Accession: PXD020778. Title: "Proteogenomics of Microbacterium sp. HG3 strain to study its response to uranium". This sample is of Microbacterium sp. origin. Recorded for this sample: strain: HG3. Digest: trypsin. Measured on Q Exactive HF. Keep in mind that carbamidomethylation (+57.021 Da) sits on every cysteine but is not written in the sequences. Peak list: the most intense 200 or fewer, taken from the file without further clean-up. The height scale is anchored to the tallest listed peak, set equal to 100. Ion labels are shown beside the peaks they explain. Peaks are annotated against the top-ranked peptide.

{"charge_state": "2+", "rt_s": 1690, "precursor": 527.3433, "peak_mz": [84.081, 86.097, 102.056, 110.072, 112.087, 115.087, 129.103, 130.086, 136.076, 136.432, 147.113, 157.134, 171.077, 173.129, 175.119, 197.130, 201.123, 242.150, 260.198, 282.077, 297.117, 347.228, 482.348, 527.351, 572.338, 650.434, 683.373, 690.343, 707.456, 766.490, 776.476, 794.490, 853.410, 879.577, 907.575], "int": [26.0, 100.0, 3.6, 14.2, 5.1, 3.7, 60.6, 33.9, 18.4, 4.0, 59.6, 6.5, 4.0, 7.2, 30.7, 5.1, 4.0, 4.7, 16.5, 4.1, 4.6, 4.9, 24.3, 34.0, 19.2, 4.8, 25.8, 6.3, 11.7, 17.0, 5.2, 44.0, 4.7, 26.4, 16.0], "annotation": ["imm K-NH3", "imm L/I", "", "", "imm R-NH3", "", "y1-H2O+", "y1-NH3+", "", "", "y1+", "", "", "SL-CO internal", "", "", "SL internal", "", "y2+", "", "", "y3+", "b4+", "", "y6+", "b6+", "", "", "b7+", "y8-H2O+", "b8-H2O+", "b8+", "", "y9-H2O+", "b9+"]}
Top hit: RLVIPAGSLK
Reliability: firm
Not ruled out: none close
Modifications: none
Elemental formula: C48H88N14O12
Calculated monoisotopic mass: 1052.6706 Da
Neutral mass: 1052.672 Da